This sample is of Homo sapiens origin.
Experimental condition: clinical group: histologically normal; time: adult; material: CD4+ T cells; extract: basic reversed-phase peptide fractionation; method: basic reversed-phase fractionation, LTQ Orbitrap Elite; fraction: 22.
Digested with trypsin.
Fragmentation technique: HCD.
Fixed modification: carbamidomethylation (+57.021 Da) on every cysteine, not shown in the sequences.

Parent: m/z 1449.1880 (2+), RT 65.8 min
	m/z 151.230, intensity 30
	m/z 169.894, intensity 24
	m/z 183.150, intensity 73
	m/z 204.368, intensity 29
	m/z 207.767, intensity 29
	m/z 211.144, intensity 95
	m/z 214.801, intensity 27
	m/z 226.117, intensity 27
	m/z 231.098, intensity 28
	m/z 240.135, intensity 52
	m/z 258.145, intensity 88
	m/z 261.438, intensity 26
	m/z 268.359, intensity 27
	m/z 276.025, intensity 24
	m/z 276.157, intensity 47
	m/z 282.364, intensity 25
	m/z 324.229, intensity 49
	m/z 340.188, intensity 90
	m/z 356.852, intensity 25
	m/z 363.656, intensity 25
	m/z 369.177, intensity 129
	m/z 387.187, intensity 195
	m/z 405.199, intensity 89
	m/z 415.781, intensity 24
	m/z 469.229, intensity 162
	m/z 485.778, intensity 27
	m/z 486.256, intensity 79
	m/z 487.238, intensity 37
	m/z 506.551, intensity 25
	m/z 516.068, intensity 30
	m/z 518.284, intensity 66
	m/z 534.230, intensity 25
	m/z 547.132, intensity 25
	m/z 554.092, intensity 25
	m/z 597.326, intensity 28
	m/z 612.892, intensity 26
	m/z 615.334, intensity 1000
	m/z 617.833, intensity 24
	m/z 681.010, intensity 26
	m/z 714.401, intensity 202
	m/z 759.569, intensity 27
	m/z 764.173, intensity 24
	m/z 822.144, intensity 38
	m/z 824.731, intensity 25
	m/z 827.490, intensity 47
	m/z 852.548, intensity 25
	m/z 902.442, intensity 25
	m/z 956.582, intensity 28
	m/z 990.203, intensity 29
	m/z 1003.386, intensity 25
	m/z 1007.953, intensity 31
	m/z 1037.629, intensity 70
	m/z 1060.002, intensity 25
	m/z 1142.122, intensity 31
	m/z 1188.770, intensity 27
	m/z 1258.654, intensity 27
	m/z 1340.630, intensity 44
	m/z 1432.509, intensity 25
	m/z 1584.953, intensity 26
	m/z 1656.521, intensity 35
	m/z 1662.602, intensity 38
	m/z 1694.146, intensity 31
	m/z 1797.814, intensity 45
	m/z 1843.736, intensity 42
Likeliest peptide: (carb)-LTEVQDDKEEEEEENPLLVPLEEK [90%]
Modifications: carbamylation on the N-terminus
Molecular formula: C123H197N29O51
Calculated mass: 2896.3713 Da
Intensity explained: 68%
Residues whose order the peaks leave open: L1-T2, Q5-N15, P16-L17, E23-K24
Fragment ions:
y2: 276.157
y3: 405.199
y4: 518.284
y5: 615.334
y6: 714.401
y7: 827.490
y9: 1037.629
b2: 258.145
b3: 387.187
b4: 486.256
y5-H2O: 597.326
b2-H2O: 240.135
b3-H2O: 369.177
b15-NH3: 1843.736
internal PL-CO: 183.150
internal PL: 211.144
internal TE: 231.098
internal PLL: 324.229
internal PLE: 340.188
internal PLEE: 469.229